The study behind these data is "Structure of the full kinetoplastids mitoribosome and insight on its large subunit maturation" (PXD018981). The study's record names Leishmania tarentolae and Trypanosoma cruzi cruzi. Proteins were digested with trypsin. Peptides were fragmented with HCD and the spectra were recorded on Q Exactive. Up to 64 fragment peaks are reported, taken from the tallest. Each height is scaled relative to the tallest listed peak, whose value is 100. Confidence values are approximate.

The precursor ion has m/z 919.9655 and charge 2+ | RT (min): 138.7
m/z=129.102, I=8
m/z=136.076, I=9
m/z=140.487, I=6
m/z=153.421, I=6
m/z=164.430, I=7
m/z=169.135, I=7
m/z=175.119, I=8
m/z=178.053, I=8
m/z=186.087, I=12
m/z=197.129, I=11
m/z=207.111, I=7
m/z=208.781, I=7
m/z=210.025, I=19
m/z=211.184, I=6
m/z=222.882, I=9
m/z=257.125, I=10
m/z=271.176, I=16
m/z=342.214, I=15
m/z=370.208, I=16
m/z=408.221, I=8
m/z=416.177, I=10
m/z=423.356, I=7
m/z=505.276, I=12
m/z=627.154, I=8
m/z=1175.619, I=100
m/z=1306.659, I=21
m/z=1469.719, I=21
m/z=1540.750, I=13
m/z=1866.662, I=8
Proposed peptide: GAGLAYMPALAWGEYLR - 90%
Mods: none
Monoisotopic mass: 1837.9185 Da
Bond coverage: 6 of 16
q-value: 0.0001
Protein's organism: Leishmania tarentolae
Observed mass: 1837.916 Da
Marked peaks:
y1: 175.12
y10: 1175.62
y11: 1306.66
y12: 1469.72
y13: 1540.75
b3: 186.09
b5: 370.21
y2-17: 271.18
a5: 342.21
Y immonium: 136.08